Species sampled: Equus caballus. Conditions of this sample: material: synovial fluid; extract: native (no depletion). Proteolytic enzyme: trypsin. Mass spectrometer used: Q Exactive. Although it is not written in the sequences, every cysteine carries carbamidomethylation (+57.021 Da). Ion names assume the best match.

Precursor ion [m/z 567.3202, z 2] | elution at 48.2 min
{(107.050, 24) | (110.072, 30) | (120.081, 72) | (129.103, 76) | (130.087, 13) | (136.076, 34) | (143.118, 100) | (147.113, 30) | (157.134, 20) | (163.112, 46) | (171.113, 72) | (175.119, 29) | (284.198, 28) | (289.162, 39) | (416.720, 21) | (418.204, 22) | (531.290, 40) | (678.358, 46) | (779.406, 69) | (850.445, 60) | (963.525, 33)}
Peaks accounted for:
m/z 175.119: y(1) +R
m/z 289.162: y(2) +N
m/z 418.204: y(3) +E
m/z 531.290: y(4) +L
m/z 678.358: y(5) +F
m/z 779.406: y(6) +T
m/z 850.445: y(7) +A
m/z 963.525: y(8) +L
m/z 171.113: b(2) +GI
m/z 284.198: b(3) +L
m/z 416.720: y(7)-H2O++
m/z 143.118: a(2)
m/z 120.081: imm F
Suggested sequence: GILATFLENR
Posterior probability: 0.99
Chemical formula: C51H84N14O15 | Calculated mass: 1132.6241 Da | Precursor mass error: +1.6 ppm | Explained intensity: 70% | Bonds covered: 8 of 9 | Precursor neutral mass: 1132.626 Da